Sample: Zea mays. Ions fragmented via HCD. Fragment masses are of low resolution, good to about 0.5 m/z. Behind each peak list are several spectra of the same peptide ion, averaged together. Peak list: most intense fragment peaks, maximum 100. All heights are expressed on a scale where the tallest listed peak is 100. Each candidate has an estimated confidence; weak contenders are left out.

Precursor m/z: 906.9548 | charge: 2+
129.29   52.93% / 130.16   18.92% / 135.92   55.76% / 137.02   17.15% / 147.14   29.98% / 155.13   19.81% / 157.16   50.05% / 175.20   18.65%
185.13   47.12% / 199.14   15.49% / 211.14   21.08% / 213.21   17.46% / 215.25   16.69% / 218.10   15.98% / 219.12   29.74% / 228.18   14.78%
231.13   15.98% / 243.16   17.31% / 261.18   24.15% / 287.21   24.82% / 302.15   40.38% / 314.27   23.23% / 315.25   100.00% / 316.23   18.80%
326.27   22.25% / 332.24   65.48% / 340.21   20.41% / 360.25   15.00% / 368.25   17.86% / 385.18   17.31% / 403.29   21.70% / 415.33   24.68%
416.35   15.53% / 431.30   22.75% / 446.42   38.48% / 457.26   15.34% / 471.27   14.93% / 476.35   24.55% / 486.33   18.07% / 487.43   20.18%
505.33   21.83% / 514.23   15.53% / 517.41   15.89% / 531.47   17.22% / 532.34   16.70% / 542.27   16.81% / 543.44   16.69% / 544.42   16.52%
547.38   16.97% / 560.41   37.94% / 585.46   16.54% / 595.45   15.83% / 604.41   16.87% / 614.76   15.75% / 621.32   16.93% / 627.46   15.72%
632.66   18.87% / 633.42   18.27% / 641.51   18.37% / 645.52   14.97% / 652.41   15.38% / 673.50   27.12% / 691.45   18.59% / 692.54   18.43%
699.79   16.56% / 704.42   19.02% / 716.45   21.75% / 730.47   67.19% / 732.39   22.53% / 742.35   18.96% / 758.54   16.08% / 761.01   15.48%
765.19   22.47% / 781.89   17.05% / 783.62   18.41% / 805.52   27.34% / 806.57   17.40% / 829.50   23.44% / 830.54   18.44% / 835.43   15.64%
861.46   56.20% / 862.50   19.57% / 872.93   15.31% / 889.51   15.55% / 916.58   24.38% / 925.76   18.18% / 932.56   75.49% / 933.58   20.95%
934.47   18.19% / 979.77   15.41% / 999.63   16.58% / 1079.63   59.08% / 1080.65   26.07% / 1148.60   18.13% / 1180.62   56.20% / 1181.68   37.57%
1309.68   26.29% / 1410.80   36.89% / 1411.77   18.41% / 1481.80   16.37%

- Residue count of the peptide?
  17 amino acid residues.

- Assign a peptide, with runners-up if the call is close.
  ALFATETFAMGLNMPAK [confident, 99%]

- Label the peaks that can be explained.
    147.14 y1
  157.16 a2
  185.13 b2
  218.10 y2
  314.27 b3-H2O
  315.25 y3
  332.24 b3
  403.29 b4
  431.30 y8²⁺
  446.42 y4
  476.35 a5
  486.33 b5-H2O
  560.41 y5
  633.42 b6
  673.50 y6
  716.45 b7-H2O
  730.47 y7
  861.46 y8
  862.50 y8 M+1
  932.56 y9
  933.58 y9 M+1
  1079.63 y10
  1080.65 y10 M+1
  1180.62 y11
  1181.68 y11 M+1
  1309.68 y12
  1410.80 y13
  1411.77 y13 M+1
  1481.80 y14

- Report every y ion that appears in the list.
  y1, y2, y3, y4, y5, y6, y7, y8, y9, y10, y11, y12, y13 and y14.

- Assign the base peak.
  The peak at m/z 315.25 comes from y3, that is, the last 3 residues (PAK), charge 1+.

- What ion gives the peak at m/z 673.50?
  The ion observed at m/z 673.50 is y6. It represents the last 6 residues (LNMPAK), charge 1+.